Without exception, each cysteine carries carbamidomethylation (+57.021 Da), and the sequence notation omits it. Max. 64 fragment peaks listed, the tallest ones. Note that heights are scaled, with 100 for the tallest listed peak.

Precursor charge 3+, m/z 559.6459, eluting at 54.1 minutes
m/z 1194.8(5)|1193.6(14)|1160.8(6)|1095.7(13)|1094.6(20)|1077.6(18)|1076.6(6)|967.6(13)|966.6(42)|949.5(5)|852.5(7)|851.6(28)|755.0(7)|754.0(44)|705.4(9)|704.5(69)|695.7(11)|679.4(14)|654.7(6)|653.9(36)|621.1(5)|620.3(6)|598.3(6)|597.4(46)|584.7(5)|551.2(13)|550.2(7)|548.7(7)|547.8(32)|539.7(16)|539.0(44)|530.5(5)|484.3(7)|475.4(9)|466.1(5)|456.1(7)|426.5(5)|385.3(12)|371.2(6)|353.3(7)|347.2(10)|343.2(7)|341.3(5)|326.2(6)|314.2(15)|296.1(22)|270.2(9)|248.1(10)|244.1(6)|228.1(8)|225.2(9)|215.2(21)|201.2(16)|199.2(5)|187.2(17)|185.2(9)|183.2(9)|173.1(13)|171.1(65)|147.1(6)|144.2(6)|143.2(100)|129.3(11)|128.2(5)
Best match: AVVTLVQDGDGFKVTK [very strong]
Calculated mass: 1675.9145 Da | Cleavages seen: 12 of 15 | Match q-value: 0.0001 | Order taken from the database: A1-V2, G9-D10, G11-F12
Interpreted peaks:
- 147.1: y1 +K
- 248.1: y2 +T
- 347.2: y3 +V
- 475.4: y4 +K
- 679.4: y6 +GF
- 851.6: y8 +GD
- 426.5: y8^2+
- 966.6: y9 +D
- 1094.6: y10 +Q
- 547.8: y10^2+
- 1193.6: y11 +V
- 597.4: y11^2+
- 653.9: y12^2+ +L
- 704.5: y13^2+ +T
- 754.0: y14^2+ +V
- 171.1: b2 +AV
- 270.2: b3 +V
- 371.2: b4 +T
- 484.3: b5 +L
- 949.5: y9-NH3
- 1076.6: y10-H2O
- 539.0: y10-H2O^2+
- 353.3: b4-H2O
- 143.2: a2
- 852.5: y8 M+1
- 967.6: y9 M+1
- 1095.7: y10 M+1

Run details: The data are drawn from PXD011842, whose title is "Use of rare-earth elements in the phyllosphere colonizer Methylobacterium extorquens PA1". Organism(s): Methylorubrum extorquens PA1. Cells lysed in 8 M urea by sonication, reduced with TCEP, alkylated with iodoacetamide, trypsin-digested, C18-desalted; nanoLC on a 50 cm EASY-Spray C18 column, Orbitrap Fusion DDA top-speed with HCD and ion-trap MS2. Recorded for this sample: strain: PA1; material: bacterial cells; setting: in planta (Arabidopsis thaliana phyllosphere). The peptides come from proteins digested with trypsin. Instrument: Orbitrap Fusion (fragmentation by HCD). Fragment masses are of low resolution, good to about 0.5 m/z.